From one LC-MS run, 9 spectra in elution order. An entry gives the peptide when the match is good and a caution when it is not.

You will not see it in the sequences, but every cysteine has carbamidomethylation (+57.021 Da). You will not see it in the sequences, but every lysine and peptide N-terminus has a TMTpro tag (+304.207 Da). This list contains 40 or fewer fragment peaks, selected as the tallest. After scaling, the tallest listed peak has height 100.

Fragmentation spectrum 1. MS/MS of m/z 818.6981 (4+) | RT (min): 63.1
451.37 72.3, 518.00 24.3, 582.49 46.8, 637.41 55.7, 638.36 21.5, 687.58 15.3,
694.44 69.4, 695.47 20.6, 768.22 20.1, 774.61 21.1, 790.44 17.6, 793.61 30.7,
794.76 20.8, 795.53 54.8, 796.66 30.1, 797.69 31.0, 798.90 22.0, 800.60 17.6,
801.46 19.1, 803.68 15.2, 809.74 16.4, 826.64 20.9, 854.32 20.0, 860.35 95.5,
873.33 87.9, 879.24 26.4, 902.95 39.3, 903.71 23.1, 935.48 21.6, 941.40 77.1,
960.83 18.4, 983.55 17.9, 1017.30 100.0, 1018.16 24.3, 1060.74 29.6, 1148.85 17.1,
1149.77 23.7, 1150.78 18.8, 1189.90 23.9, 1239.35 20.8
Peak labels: 451.37 = y1 +K, 637.41 = y2 +W, 694.44 = y3 +G, 795.53 = y4 +T, 518.00 = b4^2, 582.49 = b5^2 +E, 902.95 = b11^2, 960.83 = b12^2 +D, 1017.30 = b13^2 +I, 1060.74 = b14^2 +S, 1189.90 = b18^2, 1239.35 = b19^2 +V, 638.36 = y2 isotope, 695.47 = y3 isotope, 796.66 = y4 isotope
Ranking:
1. TPVKEPN(deam)SENVDISSGGGVTGWK (low, 55%)
2. TPVKEPNSEN(deam)VDISSGGGVTGWK (very low, 30%)

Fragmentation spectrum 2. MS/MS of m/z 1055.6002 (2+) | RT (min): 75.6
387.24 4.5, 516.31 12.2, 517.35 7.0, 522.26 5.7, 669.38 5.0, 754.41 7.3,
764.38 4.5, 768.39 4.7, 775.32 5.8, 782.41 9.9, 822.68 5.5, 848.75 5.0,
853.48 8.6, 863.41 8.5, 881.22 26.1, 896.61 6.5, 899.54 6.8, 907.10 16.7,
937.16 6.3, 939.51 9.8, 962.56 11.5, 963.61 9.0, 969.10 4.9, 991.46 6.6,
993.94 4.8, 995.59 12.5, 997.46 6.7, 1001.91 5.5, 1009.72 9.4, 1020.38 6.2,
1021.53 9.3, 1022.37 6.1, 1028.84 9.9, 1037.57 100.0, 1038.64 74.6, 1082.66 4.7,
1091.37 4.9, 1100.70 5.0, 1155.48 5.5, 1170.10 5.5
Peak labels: 863.41 = y7, 991.46 = b8, 1100.70 = y9-H2O, 782.41 = y14^2 or b13^2
Ranking:
1. AGLGSITSVRFLGDQQR via the M+1 peak (low, 40%)
2. SYSGSIQSLTSVGSK via the M+1 peak (very low, 20%)

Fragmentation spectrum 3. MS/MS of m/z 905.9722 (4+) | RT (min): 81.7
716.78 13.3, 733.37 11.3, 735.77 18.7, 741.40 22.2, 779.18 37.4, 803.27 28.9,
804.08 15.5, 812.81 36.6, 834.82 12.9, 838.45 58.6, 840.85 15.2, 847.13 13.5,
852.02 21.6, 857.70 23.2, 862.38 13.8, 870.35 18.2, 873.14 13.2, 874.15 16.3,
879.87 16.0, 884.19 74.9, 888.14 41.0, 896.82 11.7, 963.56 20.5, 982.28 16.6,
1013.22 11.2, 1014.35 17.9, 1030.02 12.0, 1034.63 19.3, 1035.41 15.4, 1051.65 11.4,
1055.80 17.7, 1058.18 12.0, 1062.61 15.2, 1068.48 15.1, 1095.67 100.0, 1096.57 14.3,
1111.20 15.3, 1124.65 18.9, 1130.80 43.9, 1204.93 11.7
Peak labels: 733.37 = y7, 862.38 = y8 +E, 963.56 = y9 +T, 779.18 = b8^2, 884.19 = b10^2 +PL, 1111.20 = b14^2, 1062.61 = b4-NH3
Ranking:
1. KLDNYLNSPLPDEIDAYSTEDVTVSGR via the M+1 peak (high, 85%)
Modifications: only the fixed ones

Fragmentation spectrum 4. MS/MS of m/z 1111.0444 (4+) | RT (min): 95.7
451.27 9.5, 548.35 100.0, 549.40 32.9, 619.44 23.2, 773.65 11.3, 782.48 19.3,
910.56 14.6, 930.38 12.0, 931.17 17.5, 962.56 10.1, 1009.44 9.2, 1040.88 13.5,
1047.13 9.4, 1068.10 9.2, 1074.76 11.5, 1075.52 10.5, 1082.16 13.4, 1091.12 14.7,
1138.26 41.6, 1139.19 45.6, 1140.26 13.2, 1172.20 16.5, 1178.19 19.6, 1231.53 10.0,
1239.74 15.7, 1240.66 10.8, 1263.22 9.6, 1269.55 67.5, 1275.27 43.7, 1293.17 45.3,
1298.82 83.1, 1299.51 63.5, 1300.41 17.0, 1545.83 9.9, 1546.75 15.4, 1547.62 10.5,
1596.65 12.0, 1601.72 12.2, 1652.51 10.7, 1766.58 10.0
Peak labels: 451.27 = y1 +K, 548.35 = y2 +P, 619.44 = y3 +A, 782.48 = y4 +Y, 910.56 = y5 +Q, 1009.44 = y6 +V, 1545.83 = y10, 1074.76 = y16^2, 1269.55 = b9, 1239.74 = b20^2, 1138.26 = b18-H2O^2, 773.65 = y10^2 or b11^2, 549.40 = y2 isotope
Ranking:
1. SIQYTDAGEYICTASNTIGQDSQSMYLEVQYAPK via the M+1 peak (moderate, 75%)
2. SIQYTDAGEYICTASN(deam)TIGQDSQSMYLEVQYAPK (very low, 5%)

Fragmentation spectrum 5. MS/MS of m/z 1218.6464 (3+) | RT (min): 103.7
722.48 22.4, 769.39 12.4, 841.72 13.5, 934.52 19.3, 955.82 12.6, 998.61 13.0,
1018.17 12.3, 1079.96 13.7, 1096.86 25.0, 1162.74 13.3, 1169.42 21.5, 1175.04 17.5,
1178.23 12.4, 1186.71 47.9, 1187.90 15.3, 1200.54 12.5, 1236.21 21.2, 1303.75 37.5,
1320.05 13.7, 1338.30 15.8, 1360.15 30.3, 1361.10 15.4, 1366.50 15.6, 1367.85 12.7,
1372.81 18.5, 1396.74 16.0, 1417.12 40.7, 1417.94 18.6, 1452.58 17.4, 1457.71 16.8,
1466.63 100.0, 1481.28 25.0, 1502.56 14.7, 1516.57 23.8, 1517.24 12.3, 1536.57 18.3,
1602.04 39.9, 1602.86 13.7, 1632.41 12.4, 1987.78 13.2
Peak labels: 722.48 = y4, 934.52 = y6 +LV, 1079.96 = y16^2, 1396.74 = y22^2, 998.61 = b6, 1366.50 = b10, 1175.04 = b18^2, 1303.75 = b20^2 +QE, 1360.15 = b21^2 +I, 1417.12 = b22^2 +L, 1466.63 = b23^2 +V, 1516.57 = b24^2 +T, 1602.04 = b26^2 +GI, 1457.71 = b23-NH3^2 or b23-H2O^2
Ranking:
1. QFAPIHAEAPEFMEMSVEQEILVTGIK via the M+1 peak (high, 85%)
Modifications: only the fixed ones

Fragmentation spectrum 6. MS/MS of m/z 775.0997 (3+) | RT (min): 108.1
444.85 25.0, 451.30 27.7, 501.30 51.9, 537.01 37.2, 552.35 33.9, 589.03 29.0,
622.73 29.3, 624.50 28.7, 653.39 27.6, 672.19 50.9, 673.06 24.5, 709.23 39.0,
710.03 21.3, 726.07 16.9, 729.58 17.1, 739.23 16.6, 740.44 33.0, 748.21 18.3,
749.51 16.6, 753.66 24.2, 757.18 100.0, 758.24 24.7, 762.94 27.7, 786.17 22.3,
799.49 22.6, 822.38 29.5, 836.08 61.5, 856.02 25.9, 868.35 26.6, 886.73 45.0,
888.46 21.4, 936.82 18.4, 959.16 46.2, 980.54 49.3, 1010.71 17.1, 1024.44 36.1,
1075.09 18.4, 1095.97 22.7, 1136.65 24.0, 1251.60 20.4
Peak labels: 552.35 = y4, 653.39 = y5 +T, 980.54 = y8 +DLV, 1136.65 = y10 +GV, 1251.60 = y11 +N(deam), 888.46 = b5, 537.01 = b7^2 +LA, 622.73 = b9^2 +N(deam)G, 672.19 = b10^2 +V, 836.08 = b13^2 +DLV, 886.73 = b14^2 +T, 1024.44 = b16^2 +YI, 1075.09 = b17^2 +T, 959.16 = b15-H2O^2
Ranking:
1. VQENLLAN(deam)GVDLVTYITR (low, 40%)

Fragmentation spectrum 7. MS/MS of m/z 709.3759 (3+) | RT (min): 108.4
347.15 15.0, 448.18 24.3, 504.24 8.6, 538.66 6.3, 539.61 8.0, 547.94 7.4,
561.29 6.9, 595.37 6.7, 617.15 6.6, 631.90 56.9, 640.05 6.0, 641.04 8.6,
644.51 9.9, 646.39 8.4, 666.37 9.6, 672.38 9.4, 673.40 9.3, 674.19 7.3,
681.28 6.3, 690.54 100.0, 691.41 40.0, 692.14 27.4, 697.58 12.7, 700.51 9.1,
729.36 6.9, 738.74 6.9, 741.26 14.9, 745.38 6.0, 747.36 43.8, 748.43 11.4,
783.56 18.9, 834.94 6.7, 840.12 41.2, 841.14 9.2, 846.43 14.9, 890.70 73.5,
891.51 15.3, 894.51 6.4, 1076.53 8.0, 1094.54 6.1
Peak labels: 347.15 = y3 +N(deam)GR, 448.18 = y4 +T, 561.29 = y5 +L, 747.36 = y7 +GE, 846.43 = y8 +V, 617.15 = y11^2 +LSW, 894.51 = b5, 1094.54 = b7 +LS, 547.94 = b7^2, 641.04 = b8^2 +W, 690.54 = b9^2 +V, 783.56 = b11^2 +GE, 840.12 = b12^2 +L, 890.70 = b13^2 +T, 1076.53 = b7-H2O, 631.90 = b8-H2O^2, 672.38 = y12-H2O^2 or y6-H2O, 748.43 = y7 isotope
Ranking:
1. AFELELSWVGELTN(deam)GR (high, 90%)
Modifications: deamidation on N14

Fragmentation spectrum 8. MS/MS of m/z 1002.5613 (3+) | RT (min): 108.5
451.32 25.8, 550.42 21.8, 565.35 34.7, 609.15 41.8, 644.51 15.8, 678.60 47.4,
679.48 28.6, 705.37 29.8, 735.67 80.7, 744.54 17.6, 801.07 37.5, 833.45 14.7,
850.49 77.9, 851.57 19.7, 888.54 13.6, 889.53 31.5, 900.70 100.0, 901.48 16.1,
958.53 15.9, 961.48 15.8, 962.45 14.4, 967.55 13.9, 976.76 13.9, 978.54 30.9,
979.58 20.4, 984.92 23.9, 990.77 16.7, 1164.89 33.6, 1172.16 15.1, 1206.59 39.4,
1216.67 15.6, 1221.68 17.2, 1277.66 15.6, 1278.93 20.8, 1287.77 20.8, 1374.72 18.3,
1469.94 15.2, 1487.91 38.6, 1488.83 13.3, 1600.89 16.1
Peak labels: 451.32 = y1 +K, 565.35 = y2 +N, 678.60 = y3 +L, 850.49 = y5 +N(deam)G, 978.54 = y6 +Q, 1206.59 = y8 +DL, 1277.66 = y9 +A, 705.37 = b4, 1216.67 = b9, 1287.77 = b10 +A, 644.51 = b10^2, 1374.72 = b11 +S, 1487.91 = b12 +I, 744.54 = b12^2, 1600.89 = b13 +L, 801.07 = b13^2, 900.70 = b15^2 +QA, 1164.89 = b20^2, 833.45 = y5-NH3, 961.48 = y6-NH3, 735.67 = b12-H2O^2 or y4, 851.57 = y5 isotope, 979.58 = y6 isotope, 1488.83 = b12 isotope
Ranking:
1. ASELPVSEVASILQADLQN(deam)GLNK (very high, 98%)
Modifications: deamidation on N19

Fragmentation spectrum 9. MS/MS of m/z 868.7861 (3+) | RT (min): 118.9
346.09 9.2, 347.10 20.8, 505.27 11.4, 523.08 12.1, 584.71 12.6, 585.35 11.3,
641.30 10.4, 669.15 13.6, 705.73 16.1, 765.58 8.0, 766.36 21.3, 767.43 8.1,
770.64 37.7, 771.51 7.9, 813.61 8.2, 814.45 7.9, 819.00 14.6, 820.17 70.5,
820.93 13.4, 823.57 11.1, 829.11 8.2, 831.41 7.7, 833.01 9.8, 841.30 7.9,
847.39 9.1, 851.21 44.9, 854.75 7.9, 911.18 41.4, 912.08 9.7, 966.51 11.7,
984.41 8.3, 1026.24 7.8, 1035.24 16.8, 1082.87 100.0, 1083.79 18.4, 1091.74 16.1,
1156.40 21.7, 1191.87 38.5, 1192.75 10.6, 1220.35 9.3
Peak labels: 766.36 = y7, 966.51 = y9 +SI, 765.58 = b4, 705.73 = b10^2, 770.64 = b11^2 +E, 820.17 = b12^2 +V, 984.41 = b15^2 +SIE, 1035.24 = b16^2 +T, 1091.74 = b17^2 +I, 1156.40 = b18^2 +E, 1191.87 = b19^2 +A, 1220.35 = b20^2 +G, 854.75 = b13-H2O^2, 911.18 = b14-H2O^2, 1026.24 = b16-H2O^2, 1082.87 = b17-H2O^2, 767.43 = y7 isotope
Ranking:
1. ELAFFANALEEVSIETIEAGF (low, 60%)

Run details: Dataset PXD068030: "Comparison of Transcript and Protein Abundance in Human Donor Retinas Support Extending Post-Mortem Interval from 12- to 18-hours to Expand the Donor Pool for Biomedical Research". Taxon: Homo sapiens. Digestion was done with trypsin. Precursors were fragmented using CID; instrument: Orbitrap Eclipse. The fragment scans are low resolution (about ±0.5 m/z).